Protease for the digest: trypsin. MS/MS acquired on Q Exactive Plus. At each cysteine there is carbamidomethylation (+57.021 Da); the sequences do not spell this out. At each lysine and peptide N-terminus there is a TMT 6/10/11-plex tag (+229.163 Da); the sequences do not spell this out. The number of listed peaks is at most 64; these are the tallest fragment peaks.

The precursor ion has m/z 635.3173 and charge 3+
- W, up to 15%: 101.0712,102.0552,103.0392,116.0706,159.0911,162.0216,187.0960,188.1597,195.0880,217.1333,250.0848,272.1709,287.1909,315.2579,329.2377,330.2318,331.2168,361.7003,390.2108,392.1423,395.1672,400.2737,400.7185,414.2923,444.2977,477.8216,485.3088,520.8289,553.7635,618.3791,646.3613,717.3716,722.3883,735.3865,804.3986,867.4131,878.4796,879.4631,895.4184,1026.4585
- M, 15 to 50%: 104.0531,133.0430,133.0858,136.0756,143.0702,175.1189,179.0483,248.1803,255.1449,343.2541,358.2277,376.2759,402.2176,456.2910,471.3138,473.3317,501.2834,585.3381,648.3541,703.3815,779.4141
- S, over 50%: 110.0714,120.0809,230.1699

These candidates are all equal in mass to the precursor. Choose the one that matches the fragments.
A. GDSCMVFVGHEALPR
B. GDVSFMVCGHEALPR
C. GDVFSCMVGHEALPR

Answer: C, GDVFSCMVGHEALPR. b and y ions matched: 12 for A, 12 for B and 16 for C.

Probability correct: 0.99
Fragment ions: 230.1699 (whole tag); 120.0809 (immonium F); 110.0714 (immonium H); 779.4141 (y7); 501.2834 (b3); 133.0430 (immonium C(cam)); 402.2176 (b2); 175.1189 (y1); 456.2910 (y4); 585.3381 (y5); 104.0531 (immonium M); 648.3541 (b4); 255.1449 (y2-NH3); 895.4184 (b6); 272.1709 (y2); 735.3865 (b5); 878.4796 (y8); 1026.4585 (b7); 390.2108 (y7++); 361.7003 (y6++); 102.0552 (immonium E); 722.3883 (y6); 287.1909 (b1); 395.1672 (GHEA internal); 717.3716 (b5-H2O)